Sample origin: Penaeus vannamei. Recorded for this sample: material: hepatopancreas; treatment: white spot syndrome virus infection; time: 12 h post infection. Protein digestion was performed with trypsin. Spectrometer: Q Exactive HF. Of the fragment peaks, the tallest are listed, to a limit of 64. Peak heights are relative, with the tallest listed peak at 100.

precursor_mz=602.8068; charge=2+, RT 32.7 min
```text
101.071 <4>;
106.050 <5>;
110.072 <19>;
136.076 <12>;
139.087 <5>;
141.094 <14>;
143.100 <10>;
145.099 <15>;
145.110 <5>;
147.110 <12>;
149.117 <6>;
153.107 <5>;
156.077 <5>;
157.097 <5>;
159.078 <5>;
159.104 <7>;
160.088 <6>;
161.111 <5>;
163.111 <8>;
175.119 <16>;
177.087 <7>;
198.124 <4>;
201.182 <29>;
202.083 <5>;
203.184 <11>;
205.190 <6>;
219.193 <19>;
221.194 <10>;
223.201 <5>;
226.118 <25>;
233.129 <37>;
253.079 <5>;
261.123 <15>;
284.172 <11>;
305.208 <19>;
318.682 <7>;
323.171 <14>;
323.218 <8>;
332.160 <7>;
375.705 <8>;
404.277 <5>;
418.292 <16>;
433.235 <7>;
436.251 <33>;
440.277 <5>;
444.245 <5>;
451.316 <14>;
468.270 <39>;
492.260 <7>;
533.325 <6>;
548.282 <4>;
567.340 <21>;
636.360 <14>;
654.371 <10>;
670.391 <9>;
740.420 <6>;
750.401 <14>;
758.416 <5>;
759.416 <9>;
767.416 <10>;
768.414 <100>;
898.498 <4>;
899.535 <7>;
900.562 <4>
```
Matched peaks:
ion	m/z
y1	106.050
y2	177.087
b1	468.270
b2	567.340
b3	654.371
b4	768.414
y2-H2O	159.078
b3-H2O	636.360
b4-H2O	750.401
a1	440.277
a4	740.420
PYA internal	332.160
imm Y	136.076
cleaved tag	305.208
Best match: (itraq8)-YVSNPYAS
Conf.: almost certain
Also possible: n/a
Formula: C48[13C]7H81N12[15N]O17
Mass error: -7.3 ppm
Intensity explained: 34%
Bonds covered: 6 of 7
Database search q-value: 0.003
Species: Penaeus vannamei
Precursor neutral mass: 1203.599 Da
Order taken from the database: P5-Y6